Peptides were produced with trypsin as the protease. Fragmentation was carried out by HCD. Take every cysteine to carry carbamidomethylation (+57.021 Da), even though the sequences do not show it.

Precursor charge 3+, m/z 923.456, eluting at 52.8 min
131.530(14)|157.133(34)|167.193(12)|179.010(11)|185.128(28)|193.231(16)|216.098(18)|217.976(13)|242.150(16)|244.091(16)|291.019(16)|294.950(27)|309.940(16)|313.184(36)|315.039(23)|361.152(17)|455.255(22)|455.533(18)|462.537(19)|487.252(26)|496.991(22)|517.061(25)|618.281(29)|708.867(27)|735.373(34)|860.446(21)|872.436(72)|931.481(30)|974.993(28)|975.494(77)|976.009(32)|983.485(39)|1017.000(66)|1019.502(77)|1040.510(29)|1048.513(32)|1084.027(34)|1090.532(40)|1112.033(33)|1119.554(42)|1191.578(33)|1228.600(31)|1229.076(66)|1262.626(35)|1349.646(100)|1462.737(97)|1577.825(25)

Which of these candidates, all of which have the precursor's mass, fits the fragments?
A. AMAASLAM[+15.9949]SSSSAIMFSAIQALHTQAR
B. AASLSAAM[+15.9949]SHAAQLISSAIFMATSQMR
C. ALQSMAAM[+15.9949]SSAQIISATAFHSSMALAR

Option C: ALQSMAAM[+15.9949]SSAQIISATAFHSSMALAR.

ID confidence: confident
Peaks accounted for: 157.133 (a2), 185.128 (b2), 216.098 (int QS), 242.150 (int LQ), 313.184 (b3), 361.152 (int SMAA), 735.373 (y7), 872.436 (y8), 931.481 (y18++), 974.993 (y19++), 1019.502 (y9), 1048.513 (y20++), 1084.027 (y21++), 1090.532 (y10), 1119.554 (y22++), 1191.578 (y11), 1228.600 (y24++), 1262.626 (y12), 1349.646 (y13), 1462.737 (y14)